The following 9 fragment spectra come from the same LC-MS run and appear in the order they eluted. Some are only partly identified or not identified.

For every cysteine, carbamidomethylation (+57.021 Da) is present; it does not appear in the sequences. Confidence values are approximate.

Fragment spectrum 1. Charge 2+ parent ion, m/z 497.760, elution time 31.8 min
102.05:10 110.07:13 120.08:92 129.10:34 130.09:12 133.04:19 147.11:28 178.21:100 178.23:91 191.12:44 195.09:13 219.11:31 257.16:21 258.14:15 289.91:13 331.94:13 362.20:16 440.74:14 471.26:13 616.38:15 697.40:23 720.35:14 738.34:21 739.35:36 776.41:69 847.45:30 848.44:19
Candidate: FACK[GG]VQK
Est. probability: 95%
Matched peaks: 147.11 [y1], 616.38 [y4], 776.41 [y5], 847.45 [y6], 219.11 [b2], 720.35 [b5], 129.10 [y1-H2O], 130.09 [y1-NH3], 257.16 [y2-H2O], 258.14 [y2-NH3], 191.12 [a2], 120.08 [imm. F], 133.04 [imm. C(cam)]

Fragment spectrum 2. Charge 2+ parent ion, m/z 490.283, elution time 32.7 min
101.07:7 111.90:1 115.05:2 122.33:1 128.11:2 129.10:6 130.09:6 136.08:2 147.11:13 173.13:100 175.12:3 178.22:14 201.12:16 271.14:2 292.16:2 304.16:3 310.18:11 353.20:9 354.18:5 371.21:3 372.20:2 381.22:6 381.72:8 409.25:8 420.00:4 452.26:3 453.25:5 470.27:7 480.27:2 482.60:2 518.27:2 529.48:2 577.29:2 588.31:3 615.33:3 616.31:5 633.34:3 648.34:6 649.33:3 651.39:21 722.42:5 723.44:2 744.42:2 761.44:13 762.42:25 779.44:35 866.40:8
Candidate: SIQK[GG]VYK
Est. probability: 90%
Matched peaks: 147.11 [y1], 310.18 [y2], 409.25 [y3], 651.39 [y4], 779.44 [y5], 201.12 [b2], 129.10 [y1-H2O], 130.09 [y1-NH3], 292.16 [y2-H2O], 762.42 [y5-NH3], 381.72 [y5-NH3++], 173.13 [a2], 371.21 [QK[GG] internal], 470.27 [QK[GG]V internal], 633.34 [QK[GG]VY internal], 101.07 [imm. Q], 136.08 [imm. Y]

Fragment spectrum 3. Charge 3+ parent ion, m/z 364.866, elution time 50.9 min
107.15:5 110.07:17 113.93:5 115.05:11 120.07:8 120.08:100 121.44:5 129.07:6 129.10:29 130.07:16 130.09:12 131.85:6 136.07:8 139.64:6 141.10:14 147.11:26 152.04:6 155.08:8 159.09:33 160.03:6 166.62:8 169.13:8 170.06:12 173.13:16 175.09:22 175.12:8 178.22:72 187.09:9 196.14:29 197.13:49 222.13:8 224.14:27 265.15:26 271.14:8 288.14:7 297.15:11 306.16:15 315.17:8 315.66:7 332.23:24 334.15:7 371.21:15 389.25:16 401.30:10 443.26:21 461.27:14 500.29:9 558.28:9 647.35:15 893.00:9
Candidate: none found

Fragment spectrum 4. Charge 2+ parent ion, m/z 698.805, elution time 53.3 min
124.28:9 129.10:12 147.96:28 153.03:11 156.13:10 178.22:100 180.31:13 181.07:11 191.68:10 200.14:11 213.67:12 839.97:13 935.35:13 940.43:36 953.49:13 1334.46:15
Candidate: KSVGGDSDTEDMR
Est. probability: 35%
Matched peaks: none

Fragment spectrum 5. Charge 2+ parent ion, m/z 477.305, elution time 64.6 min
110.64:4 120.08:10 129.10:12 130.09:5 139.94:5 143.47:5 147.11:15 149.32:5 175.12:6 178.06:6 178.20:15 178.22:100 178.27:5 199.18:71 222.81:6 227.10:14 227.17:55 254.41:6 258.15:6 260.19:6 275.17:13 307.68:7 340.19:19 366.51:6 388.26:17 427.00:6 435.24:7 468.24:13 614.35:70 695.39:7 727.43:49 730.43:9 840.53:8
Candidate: IIIPEIQK
Est. probability: 95%
Matched peaks: 147.11 [y1], 275.17 [y2], 388.26 [y3], 614.35 [y5], 307.68 [y5++], 727.43 [y6], 840.53 [y7], 227.17 [b2], 129.10 [y1-H2O], 130.09 [y1-NH3], 258.15 [y2-NH3], 199.18 [a2], 227.10 [PE internal], 340.19 [IPE internal], 468.24 [PEIQ internal]

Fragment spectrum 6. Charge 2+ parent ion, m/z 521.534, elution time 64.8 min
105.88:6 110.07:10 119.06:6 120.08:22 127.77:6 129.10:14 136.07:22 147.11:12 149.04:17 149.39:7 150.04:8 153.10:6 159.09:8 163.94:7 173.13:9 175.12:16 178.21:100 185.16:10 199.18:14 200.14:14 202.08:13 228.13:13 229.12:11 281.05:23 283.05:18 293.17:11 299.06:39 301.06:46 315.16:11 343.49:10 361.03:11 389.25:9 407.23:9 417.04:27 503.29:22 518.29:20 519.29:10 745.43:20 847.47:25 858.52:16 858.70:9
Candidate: unassigned

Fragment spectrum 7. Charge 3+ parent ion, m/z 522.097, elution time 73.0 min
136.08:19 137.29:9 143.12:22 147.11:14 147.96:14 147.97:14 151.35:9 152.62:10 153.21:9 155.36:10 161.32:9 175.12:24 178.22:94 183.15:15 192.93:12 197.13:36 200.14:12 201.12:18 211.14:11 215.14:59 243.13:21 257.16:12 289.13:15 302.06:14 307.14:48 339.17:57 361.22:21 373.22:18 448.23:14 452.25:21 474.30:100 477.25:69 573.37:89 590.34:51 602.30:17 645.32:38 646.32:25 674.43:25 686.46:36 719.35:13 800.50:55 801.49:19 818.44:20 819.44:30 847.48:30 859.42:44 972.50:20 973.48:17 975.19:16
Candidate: none found

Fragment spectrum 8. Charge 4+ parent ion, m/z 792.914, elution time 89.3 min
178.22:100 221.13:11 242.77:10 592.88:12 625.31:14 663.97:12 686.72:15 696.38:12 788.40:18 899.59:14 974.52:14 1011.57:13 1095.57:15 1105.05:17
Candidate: unknown

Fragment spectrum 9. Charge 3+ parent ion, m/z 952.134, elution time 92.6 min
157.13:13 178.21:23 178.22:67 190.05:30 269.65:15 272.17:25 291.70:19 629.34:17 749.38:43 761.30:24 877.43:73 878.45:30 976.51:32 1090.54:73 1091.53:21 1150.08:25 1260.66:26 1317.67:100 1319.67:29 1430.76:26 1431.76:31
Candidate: unknown

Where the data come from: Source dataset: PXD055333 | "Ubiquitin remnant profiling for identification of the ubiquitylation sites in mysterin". The sample was taken from Homo sapiens. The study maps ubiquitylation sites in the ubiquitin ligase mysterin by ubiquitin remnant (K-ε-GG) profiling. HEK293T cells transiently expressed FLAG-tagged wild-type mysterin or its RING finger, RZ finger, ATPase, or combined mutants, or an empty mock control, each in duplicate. Conditions of this sample: strain: HEK293T; material: cells; genotype: mysterin RZ finger mutant (H4509A) overexpression; extract: K-ε-GG ubiquitin remnant peptide enrichment. Digested with trypsin. How were the spectra acquired? On Orbitrap Fusion Lumos, using HCD.